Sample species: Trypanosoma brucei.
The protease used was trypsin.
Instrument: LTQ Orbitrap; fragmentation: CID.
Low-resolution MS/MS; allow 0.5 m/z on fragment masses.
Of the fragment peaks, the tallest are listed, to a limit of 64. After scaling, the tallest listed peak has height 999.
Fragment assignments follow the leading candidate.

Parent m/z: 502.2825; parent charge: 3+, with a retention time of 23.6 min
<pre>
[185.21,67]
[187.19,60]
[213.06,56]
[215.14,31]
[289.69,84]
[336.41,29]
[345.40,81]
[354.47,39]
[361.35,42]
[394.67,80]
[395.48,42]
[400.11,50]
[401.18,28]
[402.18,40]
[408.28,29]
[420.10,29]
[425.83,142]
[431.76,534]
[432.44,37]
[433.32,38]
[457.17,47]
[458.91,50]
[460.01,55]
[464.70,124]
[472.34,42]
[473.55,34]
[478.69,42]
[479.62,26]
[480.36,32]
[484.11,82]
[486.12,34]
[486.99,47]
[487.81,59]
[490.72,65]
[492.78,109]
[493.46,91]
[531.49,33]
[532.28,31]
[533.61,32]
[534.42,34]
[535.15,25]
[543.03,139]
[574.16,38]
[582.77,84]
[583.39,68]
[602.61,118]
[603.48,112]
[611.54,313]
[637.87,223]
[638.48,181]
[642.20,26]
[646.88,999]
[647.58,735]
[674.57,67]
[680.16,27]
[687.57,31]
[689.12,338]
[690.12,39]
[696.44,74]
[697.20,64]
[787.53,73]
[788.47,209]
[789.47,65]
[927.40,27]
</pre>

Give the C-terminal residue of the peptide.
K, that is, lysine.

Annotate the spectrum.
mz,ion
185.21,a2
213.06,b2
289.69,y4^2
431.76,y10^3
464.70,b8^2 or y11^3
543.03,y8^2
611.54,y9^2
637.87,y10-18^2
646.88,y10^2
696.44,y11^2
927.40,b8

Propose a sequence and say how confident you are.
#1 LVAHFTEEFKRK	almost certain, 99%

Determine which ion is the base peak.
The peak at m/z 646.88 is assigned to y10^2, which represents the last 10 residues (AHFTEEFKRK), charge 2+.

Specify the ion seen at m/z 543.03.
m/z 543.03 is assigned as y8^2, that is, the last 8 residues (FTEEFKRK), charge 2+.

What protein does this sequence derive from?
Heat shock 70 kDa protein 4 (P11145), residues 239 to 250; number of other genes with the same peptide: 1.

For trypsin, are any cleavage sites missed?
Uncut after K10 and R11; total 2.